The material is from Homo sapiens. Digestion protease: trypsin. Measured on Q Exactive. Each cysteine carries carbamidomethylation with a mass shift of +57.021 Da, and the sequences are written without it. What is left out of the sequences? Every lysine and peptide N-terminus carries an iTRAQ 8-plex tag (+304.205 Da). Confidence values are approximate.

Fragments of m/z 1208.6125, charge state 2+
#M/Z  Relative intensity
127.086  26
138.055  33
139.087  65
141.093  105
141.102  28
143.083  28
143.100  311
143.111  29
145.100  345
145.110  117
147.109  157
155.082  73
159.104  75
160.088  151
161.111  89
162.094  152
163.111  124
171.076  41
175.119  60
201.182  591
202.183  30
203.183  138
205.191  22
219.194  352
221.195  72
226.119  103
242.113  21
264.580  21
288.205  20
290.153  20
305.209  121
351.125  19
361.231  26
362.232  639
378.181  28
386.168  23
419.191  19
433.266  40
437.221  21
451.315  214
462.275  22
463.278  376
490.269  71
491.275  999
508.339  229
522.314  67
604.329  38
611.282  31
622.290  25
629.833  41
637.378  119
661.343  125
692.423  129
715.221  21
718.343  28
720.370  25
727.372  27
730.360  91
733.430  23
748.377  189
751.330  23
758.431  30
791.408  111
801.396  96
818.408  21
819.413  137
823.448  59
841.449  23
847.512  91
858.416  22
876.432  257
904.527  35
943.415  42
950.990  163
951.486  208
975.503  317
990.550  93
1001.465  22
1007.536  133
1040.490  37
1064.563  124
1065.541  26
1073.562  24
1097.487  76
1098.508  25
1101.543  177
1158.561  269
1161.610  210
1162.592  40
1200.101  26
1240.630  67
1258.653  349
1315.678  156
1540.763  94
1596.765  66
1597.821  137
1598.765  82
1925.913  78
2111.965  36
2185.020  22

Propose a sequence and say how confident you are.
{"GEP[+15.9949]GSAGPQGPPGPSGEEGK": "90%"}

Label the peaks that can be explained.
451.315 -> y1, 508.339 -> y2, 637.378 -> y3, 823.448 -> y5, 1007.536 -> y7, 1064.563 -> y8, 1161.610 -> y9, 1258.653 -> y10, 629.833 -> y10^2+, 1315.678 -> y11, 1540.763 -> y13, 1597.821 -> y14, 1925.913 -> y18, 362.232 -> b1, 491.275 -> b2, 604.329 -> b3, 661.343 -> b4, 748.377 -> b5, 819.413 -> b6, 876.432 -> b7, 1101.543 -> b9, 1158.561 -> b10, 1240.630 -> y10-H2O, 730.360 -> b5-H2O, 801.396 -> b6-H2O, 858.416 -> b7-H2O, 463.278 -> a2, 1200.101 -> prec-NH3^2+, 127.086 -> int(GP-CO), 143.083 -> int(P[+15.9949]G-CO), 155.082 -> int(GP), 171.076 -> int(P[+15.9949]G), 226.119 -> int(PQ), 242.113 -> int(GPS), 386.168 -> int(P[+15.9949]GSAG), 305.209 -> tag ion